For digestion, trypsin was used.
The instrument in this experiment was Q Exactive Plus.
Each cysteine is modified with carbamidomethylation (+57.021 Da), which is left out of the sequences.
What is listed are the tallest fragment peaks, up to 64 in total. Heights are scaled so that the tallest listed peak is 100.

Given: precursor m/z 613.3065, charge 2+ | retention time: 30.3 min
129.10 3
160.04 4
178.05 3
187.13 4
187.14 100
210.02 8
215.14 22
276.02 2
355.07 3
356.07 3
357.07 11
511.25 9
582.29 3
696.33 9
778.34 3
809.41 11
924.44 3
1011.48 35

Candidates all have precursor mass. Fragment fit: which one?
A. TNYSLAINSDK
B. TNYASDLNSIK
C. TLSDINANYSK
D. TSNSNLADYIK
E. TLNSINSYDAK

Option C, TLSDINANYSK.

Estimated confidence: 99%
Peak annotations: 187.14 (a2); 1011.48 (y9); 215.14 (b2); 809.41 (y7); 696.33 (y6); 511.25 (y4); 582.29 (y5); 924.44 (y8); 129.10 (y1-H2O)